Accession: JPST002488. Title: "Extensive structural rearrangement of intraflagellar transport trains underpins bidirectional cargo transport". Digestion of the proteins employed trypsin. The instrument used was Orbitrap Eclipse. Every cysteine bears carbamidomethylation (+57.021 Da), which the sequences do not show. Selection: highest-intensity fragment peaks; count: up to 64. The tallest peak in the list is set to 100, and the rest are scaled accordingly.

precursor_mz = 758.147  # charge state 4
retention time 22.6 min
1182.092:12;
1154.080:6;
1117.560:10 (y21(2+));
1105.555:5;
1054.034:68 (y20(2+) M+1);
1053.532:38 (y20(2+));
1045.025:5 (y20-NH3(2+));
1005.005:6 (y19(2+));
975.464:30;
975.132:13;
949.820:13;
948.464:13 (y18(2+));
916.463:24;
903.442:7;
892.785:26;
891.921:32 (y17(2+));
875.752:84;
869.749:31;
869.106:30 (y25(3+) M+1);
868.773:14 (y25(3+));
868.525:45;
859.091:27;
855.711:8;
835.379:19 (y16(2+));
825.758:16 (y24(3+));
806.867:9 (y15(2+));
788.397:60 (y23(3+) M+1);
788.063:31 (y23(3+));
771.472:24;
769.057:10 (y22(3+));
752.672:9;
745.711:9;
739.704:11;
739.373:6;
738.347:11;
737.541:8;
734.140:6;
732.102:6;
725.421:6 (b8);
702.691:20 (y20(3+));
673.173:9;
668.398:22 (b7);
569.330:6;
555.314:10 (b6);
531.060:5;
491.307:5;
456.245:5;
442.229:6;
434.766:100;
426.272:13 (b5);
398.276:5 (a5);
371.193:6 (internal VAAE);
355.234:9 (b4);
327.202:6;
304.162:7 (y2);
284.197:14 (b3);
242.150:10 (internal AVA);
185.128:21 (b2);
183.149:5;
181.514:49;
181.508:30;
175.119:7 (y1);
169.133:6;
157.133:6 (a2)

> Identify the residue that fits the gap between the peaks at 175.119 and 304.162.
A residue mass of 129.043, that of glutamate (E), matches the observed gap of 129.043.

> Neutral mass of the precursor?
It is 3028.559 Da, since (m/z − 1.00728) × 4 gives that value.

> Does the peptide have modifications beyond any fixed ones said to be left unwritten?
No, none.

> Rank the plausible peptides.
{"LAVAAELGAQPLLLGSTRPAHASGEADEER": 0.99}

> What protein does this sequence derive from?
Enoyl reductase (ER) domain-containing protein (CHLRE_10g431550v5, A8IB95), residues 218 to 247.

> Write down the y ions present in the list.
y1, y2, y15, y16, y17, y18, y19, y20, y21, y22, y23, y24 and y25.

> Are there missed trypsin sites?
Missed cleavages: none.

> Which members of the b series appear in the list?
b2, b3, b4, b5, b6, b7 and b8.